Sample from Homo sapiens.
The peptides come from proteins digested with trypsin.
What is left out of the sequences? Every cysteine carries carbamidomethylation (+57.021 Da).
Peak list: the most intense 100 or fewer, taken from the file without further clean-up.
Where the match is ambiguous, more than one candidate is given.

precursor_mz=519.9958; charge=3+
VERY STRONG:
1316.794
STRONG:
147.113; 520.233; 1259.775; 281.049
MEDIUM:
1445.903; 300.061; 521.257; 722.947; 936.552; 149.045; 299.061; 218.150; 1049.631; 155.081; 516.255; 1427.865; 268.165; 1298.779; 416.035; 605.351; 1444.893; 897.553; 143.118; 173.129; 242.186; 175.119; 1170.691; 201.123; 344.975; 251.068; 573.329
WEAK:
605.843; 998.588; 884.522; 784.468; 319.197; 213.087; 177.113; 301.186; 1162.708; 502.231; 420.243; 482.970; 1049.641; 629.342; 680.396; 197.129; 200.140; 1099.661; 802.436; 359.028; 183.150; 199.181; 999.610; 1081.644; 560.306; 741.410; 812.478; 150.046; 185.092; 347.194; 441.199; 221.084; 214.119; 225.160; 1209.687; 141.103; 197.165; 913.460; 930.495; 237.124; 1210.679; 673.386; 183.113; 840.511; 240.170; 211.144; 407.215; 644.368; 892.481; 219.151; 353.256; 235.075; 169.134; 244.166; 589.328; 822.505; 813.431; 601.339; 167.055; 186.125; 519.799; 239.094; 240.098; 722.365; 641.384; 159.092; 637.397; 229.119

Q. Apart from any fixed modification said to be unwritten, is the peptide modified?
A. Yes. To be listed: methylation on K8.

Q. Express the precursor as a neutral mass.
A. 1556.966 Da, which is the difference m/z − 1.00728 multiplied by 3.

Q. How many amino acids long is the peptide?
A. The peptide has 14 residues.

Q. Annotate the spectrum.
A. 147.113 -> y1 | 218.150 -> y2 | 319.197 -> y3 | 420.243 -> y4 | 680.396 -> y6 | 822.505 -> y7 | 936.552 -> y8 | 1049.631 -> y9 | 1162.708 -> y10 | 1259.775 -> y11 | 1316.794 -> y12 | 1444.893 -> y13 | 722.947 -> y13^2 | 242.186 -> b2 | 200.140 -> y2-18 | 201.123 -> y2-17 | 301.186 -> y3-18 | 1298.779 -> y12-18 | 1427.865 -> y13-17 | 225.160 -> b2-17 | 141.103 -> b3-18^2 | 155.081 -> GP internal | 183.150 -> PL-28 internal | 186.125 -> KG internal | 211.144 -> PL internal | 268.165 -> GPL internal

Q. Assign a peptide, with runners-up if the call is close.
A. LKGPLLNK(+14.02)FLTTAK (probable)

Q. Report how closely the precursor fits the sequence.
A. Theoretical m/z = 519.9957, thus error = +0.1 ppm.